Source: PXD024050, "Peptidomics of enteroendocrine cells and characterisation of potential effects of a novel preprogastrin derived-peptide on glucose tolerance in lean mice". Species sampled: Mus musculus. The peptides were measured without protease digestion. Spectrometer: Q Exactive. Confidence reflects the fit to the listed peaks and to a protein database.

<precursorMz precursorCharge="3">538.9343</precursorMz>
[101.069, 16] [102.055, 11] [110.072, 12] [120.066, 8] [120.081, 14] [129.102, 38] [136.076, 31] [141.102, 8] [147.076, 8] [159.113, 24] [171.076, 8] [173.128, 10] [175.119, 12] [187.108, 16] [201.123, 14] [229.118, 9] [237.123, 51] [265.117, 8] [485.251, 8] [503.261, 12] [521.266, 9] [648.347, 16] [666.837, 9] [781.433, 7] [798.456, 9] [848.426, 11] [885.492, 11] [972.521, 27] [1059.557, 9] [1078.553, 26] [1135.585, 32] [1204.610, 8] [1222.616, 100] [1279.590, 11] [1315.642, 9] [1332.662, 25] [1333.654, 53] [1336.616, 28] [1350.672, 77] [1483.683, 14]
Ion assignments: 175.12 y1, 798.46 y7, 885.49 y8, 972.52 y9, 1135.59 y10, 1222.62 y11, 1350.67 y12, 265.12 b2, 781.43 y7-NH3, 1204.61 y11-H2O, 1332.66 y12-H2O, 1333.65 y12-NH3, 666.84 y12-H2O^2, 1336.62 b12-NH3, 237.12 a2, 159.11 VS-CO internal, 187.11 VS internal, 136.08 imm Y
Potential peptides:
  TYQSYSSPSPRVSR (99%)
PTMs: none | Elemental formula: C69H107N21O24 | Precursor mass error: +0.8 ppm | Share of listed intensity explained: 65% | Backbone bonds with an ion: 7 of 13 | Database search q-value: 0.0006 | Protein match: Scavenger receptor cysteine-rich domain-containing protein DMBT1 (Dmbt1, Q60997) | Species: Mus musculus | Observed mass: 1613.781 Da | Stretches of unproven order: T1-Y2, P8-S13